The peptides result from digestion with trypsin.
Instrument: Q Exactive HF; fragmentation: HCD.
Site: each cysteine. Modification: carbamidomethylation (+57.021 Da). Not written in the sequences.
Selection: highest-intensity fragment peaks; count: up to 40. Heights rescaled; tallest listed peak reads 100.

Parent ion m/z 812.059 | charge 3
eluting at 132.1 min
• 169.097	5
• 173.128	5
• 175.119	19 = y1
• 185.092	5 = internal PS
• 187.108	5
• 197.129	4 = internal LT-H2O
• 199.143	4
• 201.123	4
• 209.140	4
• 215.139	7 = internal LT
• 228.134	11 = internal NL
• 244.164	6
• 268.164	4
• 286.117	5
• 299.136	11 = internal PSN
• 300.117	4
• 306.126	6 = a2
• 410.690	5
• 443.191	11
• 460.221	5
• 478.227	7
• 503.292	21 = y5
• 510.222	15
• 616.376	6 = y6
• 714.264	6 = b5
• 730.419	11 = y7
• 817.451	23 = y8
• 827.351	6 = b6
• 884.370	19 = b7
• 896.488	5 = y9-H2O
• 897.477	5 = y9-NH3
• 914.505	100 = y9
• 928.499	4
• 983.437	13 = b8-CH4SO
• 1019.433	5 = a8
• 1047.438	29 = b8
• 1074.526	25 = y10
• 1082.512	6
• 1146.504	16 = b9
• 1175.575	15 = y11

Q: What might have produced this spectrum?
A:
  M(+15.99)WNEHLGYVLTCPSNLGTGLR | good
  MW(+15.99)NEHLGYVLTCPSNLGTGLR | speculative